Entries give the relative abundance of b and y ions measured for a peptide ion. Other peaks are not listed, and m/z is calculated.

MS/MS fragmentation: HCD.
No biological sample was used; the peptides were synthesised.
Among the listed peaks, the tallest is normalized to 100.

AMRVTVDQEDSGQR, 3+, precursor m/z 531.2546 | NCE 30
{175.119, 10} y1
{203.085, 1} b2
{224.119, 4} y4^2
{280.155, 5} b5^2
{281.633, 1} y5^2
{303.178, 5} y2
{359.186, 8} b3
{360.199, 25} y3
{387.202, 15} b7^2
{447.231, 65} y4
{451.232, 5} b8^2
{458.254, 8} b4
{515.753, 5} b9^2
{559.302, 40} b5
{562.258, 100} y5
{658.370, 49} b6
{691.301, 56} y6
{695.339, 4} y12^2
{760.860, 1} y13^2
{773.397, 59} b7
{819.359, 12} y7
{901.456, 24} b8
{934.386, 11} y8
{1030.499, 3} b9

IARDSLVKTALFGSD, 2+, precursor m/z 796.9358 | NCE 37
{134.045, 8} y1
{185.128, 11} b2
{221.077, 25} y2
{278.098, 9} y3
{341.230, 7} b3
{425.167, 13} y4
{442.272, 5} b8^2
{456.257, 10} b4
{492.795, 19} b9^2
{528.314, 18} b10^2
{538.251, 3} y5
{543.289, 8} b5
{584.856, 4} b11^2
{656.373, 37} b6
{755.441, 100} b7
{838.430, 3} y8
{883.536, 45} b8
{984.584, 6} b9
{1055.621, 13} b10
{1168.705, 9} b11

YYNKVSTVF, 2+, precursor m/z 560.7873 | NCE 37
{166.086, 100} y1
{265.155, 11} y2
{285.140, 4} b4^2
{327.134, 14} b2
{441.177, 10} b3
{569.272, 10} b4
{668.340, 24} b5
{680.398, 5} y6
{755.372, 7} b6
{794.441, 12} y7
{856.420, 11} b7

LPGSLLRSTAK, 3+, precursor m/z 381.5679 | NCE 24
{147.113, 4} y1
{211.144, 1} b2
{218.150, 1} y2
{319.198, 1} y3
{338.211, 1} y6^2
{355.198, 1} b4
{394.753, 1} y7^2
{406.230, 1} y4
{438.269, 4} y8^2
{463.277, 1} b9^2
{466.780, 36} y9^2
{468.282, 1} b5
{498.795, 1} b10^2
{515.306, 100} y10^2
{562.331, 1} y5
{675.415, 2} y6
{788.499, 1} y7
{875.531, 2} y8
{932.552, 3} y9

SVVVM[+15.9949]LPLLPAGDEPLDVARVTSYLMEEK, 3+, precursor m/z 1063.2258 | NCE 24
{187.108, 10} b2
{286.176, 25} b3
{385.245, 23} b4
{532.280, 29} b5
{645.364, 58} b6
{855.501, 7} b8
{1026.501, 9} y18^2
{1110.546, 78} y20^2
{1167.088, 6} y21^2
{1272.157, 100} y23^2
{1328.699, 13} y24^2
{1402.216, 7} y25^2

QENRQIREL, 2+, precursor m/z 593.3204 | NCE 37
{258.108, 14} b2
{417.246, 55} y3
{463.252, 76} b7^2
{464.770, 100} y7^2
{527.773, 75} b8^2
{530.330, 45} y4
{656.311, 13} b5
{658.388, 46} y5
{769.395, 32} b6

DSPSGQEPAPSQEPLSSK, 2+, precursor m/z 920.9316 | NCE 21
{147.113, 2} y1
{234.145, 5} y2
{321.177, 7} y3
{387.151, 3} b4
{434.261, 1} y4
{444.173, 2} b5
{531.314, 23} y5
{570.798, 1} y11^2
{572.231, 13} b6
{635.320, 1} y12^2
{660.356, 6} y6
{699.349, 3} y13^2
{701.274, 48} b7
{727.860, 6} y14^2
{788.415, 1} y7
{798.326, 1} b8
{819.902, 100} y16^2
{863.418, 5} y17^2
{869.364, 25} b9
{875.447, 1} y8
{966.416, 1} b10
{972.500, 35} y9
{1043.537, 3} y10
{1053.448, 1} b11
{1140.589, 74} y11
{1181.507, 2} b12
{1269.632, 15} y12
{1310.550, 11} b13
{1397.691, 1} y13
{1454.712, 3} y14
{1520.686, 3} b15
{1541.744, 1} y15
{1607.718, 2} b16
{1694.750, 1} b17